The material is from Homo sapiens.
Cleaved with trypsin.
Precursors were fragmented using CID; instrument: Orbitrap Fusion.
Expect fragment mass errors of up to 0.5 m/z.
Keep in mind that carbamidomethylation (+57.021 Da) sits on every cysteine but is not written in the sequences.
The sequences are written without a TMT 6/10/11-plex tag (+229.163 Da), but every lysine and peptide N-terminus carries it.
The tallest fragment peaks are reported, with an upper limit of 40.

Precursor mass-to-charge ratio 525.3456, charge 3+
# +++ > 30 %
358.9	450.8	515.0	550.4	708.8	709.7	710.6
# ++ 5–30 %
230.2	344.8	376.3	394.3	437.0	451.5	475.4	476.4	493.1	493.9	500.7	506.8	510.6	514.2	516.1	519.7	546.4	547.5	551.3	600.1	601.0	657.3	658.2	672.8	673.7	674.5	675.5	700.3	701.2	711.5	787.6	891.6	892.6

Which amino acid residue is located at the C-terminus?
K = lysine.

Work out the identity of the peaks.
{"b5++": 515.0, "b2++": 358.9, "b4++": 450.8, "b6++": 550.4, "y5++ or b3++": 394.3, "y3": 546.4, "y1": 376.3, "y2": 475.4, "precursor-H2O+++": 519.7, "b7++": 600.1, "y4": 674.5, "y3 M+1": 547.5, "y4 M+1": 675.5, "y2 M+1": 476.4}

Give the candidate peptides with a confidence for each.
  KEALQAVK, almost certain, 99%